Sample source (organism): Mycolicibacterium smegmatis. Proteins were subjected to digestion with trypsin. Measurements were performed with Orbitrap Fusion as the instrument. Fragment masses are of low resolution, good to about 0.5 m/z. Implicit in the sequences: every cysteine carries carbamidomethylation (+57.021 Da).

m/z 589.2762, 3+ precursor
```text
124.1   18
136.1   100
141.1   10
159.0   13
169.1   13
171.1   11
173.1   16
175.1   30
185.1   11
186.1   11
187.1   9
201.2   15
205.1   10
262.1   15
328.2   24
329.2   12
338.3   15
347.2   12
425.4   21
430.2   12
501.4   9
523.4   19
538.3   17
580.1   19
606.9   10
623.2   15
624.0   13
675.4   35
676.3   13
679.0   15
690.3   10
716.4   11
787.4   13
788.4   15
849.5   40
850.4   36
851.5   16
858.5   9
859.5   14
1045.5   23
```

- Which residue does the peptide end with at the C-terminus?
  R = arginine.

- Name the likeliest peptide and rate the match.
  GDYGQSLGEALHFTDR
Certainty: 99%

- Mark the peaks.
  136.1 imm. Y | 173.1 b_2 | 175.1 y_1 | 338.3 y_5^2 | 430.2 y_7^2 | 523.4 y_9^2 | 538.3 y_4 | 580.1 y_10^2 | 623.2 y_11^2 | 675.4 y_5 | 676.3 y_5 M+1 | 787.4 b_15-18^2 | 788.4 y_6 | 859.5 y_7 | 1045.5 y_9

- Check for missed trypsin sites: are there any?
  None.

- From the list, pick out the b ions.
  b2.

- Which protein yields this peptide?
  SnoaL-like domain-containing protein (MSMEG_0636, A0QQ58), residues 45 to 60.

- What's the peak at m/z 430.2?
  At m/z 430.2: y_7^2, corresponding to the last 7 residues (ALHFTDR), charge 2+.